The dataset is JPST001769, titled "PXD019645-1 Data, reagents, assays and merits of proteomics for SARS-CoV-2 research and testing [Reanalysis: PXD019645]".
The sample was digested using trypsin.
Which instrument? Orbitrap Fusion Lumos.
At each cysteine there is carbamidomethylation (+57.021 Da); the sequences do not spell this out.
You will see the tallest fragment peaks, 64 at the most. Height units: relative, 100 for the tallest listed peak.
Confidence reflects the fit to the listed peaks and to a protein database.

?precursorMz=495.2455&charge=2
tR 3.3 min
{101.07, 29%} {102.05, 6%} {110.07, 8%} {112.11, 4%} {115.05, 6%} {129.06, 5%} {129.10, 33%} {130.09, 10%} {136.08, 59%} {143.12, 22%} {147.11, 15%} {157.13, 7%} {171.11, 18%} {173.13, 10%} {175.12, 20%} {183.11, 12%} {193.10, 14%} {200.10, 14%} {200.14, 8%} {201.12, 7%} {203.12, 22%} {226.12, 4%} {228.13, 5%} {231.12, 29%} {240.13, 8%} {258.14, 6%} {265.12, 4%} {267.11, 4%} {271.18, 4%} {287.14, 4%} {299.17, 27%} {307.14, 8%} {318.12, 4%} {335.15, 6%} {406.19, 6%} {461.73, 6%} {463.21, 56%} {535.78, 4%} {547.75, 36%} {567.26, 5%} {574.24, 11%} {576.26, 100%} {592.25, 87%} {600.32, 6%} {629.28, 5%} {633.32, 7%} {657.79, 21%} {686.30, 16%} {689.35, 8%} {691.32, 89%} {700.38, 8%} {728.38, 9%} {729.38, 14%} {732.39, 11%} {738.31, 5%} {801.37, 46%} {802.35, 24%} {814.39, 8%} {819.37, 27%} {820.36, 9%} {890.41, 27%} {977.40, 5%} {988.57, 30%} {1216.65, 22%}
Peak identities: y1 175.12, y2 335.15, y3 406.19, y4 463.21, y5 592.25, y6 691.32, y7 819.37, y8 890.41, b2 171.11, b3 299.17, y2-17 318.12, y5-18 574.24, y7-18 801.37, y7-17 802.35, a2 143.12, a3 271.18, int GA 129.06, int AQ 200.10, int QV-28 200.14, int QV 228.13, Imm-Q 101.07, Imm-E 102.05
What it could be:
1) VAQVEGACR | very high
Share of listed intensity explained: 47% | Cleavages seen: 8 of 8 | Residues whose order the peaks leave open: none